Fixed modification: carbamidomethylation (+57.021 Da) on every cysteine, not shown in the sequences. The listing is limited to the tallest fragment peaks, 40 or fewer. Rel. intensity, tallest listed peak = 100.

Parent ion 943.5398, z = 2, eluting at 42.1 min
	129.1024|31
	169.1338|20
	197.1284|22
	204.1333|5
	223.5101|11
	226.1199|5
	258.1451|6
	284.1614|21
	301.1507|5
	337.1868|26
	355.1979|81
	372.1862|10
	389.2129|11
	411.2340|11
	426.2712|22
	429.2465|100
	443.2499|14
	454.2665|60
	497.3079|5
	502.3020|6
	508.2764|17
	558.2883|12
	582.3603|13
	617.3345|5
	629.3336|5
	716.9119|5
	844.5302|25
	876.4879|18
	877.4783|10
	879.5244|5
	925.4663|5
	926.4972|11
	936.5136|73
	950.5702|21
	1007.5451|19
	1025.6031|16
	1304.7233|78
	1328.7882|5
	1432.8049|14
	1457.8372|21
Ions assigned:
- 204.1333: y2 +GK
- 429.2465: y5 +PGA
- 558.2883: y6 +E
- 629.3336: y7 +A
- 936.5136: y10 +PPL
- 1007.5451: y11 +A
- 1304.7233: y14 +PTV
- 1432.8049: y15 +K
- 716.9119: y15^2+
- 197.1284: b2 +PV
- 284.1614: b3 +S
- 355.1979: b4 +A
- 454.2665: b5 +V
- 582.3603: b6 +K
- 879.5244: b9 +PTV
- 950.5702: b10 +A
- 1328.7882: b14
- 1457.8372: b15 +E
- 129.1024: y1-H2O
- 258.1451: y3-NH3
- 337.1868: b4-H2O
- 169.1338: a2
- 426.2712: a5
- 226.1199: int. PGA
- 508.2764: int. PPLAE
Proposed sequence: PVSAVKPTVAPPLAEPGAGK 99%
PTMs: none; Bond coverage: 11 of 19; Protein match: Dihydrolipoyllysine-residue succinyltransferase component of 2-oxoglutarate dehydrogenase complex, mitochondrial (DLST, P36957); Organism: Homo sapiens; Residues the ladder does not order: P1-V2, P7-V9, P11-L13, P16-A18, G19-K20

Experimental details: The sample was sourced from Homo sapiens. The sample: material: liver tissue; method: LC-MS/MS, Q Exactive HF. The proteins were cleaved with trypsin. Fragmentation type: HCD.